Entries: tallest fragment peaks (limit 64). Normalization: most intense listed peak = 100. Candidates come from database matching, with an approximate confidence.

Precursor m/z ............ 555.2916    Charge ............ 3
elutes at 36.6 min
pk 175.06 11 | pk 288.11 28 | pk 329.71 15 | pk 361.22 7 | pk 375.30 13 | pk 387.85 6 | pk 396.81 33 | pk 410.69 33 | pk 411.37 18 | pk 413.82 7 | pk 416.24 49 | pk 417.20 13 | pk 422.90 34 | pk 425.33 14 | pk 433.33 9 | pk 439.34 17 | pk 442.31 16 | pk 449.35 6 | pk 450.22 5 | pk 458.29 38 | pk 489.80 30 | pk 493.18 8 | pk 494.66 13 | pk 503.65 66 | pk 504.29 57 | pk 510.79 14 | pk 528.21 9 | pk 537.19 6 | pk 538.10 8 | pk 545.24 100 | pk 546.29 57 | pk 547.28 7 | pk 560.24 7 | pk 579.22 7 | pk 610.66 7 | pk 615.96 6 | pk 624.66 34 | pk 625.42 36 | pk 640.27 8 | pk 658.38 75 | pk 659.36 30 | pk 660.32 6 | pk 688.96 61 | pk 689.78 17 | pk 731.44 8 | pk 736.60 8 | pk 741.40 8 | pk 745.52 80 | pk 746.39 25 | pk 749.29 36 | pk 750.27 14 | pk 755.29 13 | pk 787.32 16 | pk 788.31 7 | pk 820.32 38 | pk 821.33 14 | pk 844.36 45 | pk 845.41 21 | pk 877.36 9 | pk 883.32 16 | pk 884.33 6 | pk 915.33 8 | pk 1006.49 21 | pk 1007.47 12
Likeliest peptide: C[Carbamidomethyl]PASELPEHQARLR
Chance of being right: 0.80
Assigned peaks:
- 175.06: y1
- 288.11: y2
- 416.24: b4
- 417.20: b4 13C
- 503.65: y8++
- 545.24: b5
- 560.24: y9++
- 610.66: b11++
- 615.96: y10-H2O++
- 624.66: y10++
- 640.27: b6-H2O
- 658.38: b6
- 659.36: b6 13C
- 688.96: b12++
- 736.60: b13-H2O++
- 745.52: b13++
- 755.29: b7
- 1006.49: y8
- 1007.47: y8 13C

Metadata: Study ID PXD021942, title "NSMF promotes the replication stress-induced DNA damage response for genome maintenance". Sampled organism(s): Homo sapiens. Sample conditions: strain: HEK293T; material: cell lysate; extract: FLAG-M2 immunoprecipitation, in-gel digest. The sample was digested using trypsin. The mass spectrometer used was Orbitrap Fusion Lumos, with CID as the fragmentation method. Expect fragment mass errors of up to 0.5 m/z.